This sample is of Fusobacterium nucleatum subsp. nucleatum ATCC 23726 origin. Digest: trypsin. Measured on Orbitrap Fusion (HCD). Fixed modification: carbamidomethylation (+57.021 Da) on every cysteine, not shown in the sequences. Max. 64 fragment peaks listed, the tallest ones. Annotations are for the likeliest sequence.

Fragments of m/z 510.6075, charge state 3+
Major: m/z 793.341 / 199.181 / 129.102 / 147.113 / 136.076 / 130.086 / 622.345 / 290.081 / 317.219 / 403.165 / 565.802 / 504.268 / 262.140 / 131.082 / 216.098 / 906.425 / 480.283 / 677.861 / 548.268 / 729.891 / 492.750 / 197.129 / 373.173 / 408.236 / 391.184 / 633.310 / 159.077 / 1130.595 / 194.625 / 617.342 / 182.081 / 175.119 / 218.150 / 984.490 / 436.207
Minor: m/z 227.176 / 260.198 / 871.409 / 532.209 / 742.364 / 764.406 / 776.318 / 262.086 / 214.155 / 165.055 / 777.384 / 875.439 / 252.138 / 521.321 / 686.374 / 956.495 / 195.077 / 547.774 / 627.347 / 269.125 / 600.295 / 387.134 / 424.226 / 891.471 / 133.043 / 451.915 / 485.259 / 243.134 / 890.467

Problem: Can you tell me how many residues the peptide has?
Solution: Number of residues: 13.

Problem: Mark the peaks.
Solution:
- y_1, 147.113
- y_2, 260.198
- y_3, 317.219
- y_4, 480.283
- y_5, 617.342
- y_9, 1130.595
- y_9++, 565.802
- y_10++, 622.345
- y_11++, 686.374
- y_12++, 729.891
- b_2, 159.077
- y_1-H2O, 129.102
- y_1-NH3, 130.086
- y_11-NH3++, 677.861
- b_3-H2O, 269.125
- a_2, 131.082
- imm Y, 136.076

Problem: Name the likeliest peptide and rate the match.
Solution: {"ASQILERDHYGLK": 0.99}

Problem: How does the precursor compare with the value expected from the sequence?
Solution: Using the theoretical m/z of 510.6072, one obtains an error of +0.6 ppm.

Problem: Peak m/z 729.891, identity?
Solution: The peak at m/z 729.891 is y_12++: the last 12 residues (SQILERDHYGLK), charge 2+.

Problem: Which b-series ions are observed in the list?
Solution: b2.